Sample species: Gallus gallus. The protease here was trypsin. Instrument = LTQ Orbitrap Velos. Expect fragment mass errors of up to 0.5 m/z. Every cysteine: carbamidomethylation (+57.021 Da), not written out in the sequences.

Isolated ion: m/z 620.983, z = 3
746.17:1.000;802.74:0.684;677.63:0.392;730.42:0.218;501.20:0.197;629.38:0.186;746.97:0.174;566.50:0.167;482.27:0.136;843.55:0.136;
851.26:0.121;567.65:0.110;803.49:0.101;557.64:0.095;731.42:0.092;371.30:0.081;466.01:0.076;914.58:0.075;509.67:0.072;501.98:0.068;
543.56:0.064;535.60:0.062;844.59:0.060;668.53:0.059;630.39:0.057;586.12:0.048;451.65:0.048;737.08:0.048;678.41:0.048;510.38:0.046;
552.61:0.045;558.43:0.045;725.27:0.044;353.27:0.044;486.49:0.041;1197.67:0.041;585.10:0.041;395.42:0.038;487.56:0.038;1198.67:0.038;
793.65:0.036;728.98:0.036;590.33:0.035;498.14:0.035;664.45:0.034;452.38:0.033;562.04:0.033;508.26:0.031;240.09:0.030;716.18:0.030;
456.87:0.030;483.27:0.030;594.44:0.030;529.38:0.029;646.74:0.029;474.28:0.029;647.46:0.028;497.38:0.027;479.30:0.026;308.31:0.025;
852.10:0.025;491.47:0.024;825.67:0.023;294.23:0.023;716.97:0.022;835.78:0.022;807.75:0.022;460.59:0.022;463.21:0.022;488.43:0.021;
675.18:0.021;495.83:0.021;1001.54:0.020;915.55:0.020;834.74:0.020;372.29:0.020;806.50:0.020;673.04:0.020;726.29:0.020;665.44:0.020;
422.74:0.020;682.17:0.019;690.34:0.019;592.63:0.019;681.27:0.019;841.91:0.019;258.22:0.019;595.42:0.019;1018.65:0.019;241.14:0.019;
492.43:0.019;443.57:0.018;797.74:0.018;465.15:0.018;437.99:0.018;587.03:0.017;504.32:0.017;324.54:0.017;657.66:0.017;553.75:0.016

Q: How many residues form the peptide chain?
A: It has 15 residues.

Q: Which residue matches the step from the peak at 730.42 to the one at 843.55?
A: The two peaks differ by 113.13; this matches leucine or isoleucine (L/I), residue mass 113.08.

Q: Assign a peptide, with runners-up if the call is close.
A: CPLHRPWALTFSYGR
Probability: 99%
Could also be: none

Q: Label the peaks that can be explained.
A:
  353.27 b3-H2O
  371.30 b3
  372.29 b3 isotope
  395.42 y3
  474.28 b7 2+
  482.27 y4
  483.27 y4 isotope
  501.20 b8-H2O 2+ or b8-NH3 2+
  508.26 b4
  566.50 b9 2+
  629.38 y5
  630.39 y5 isotope
  664.45 b5
  677.63 y11 2+
  730.42 y6
  731.42 y6 isotope
  746.17 y12 2+
  802.74 y13 2+
  843.55 y7
  844.59 y7 isotope
  851.26 y14 2+
  914.58 y8
  915.55 y8 isotope
  1197.67 y10
  1198.67 y10 isotope

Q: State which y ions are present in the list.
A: y3, y4, y5, y6, y7, y8, y10, y11, y12, y13 and y14.

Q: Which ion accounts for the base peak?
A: The peak at m/z 746.17 comes from y12 2+, that is, the last 12 residues (HRPWALTFSYGR), charge 2+.

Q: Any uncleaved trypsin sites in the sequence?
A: None were missed.

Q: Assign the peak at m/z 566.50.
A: That's b9 2+ at m/z 566.50, in other words the first 9 residues (CPLHRPWAL), charge 2+.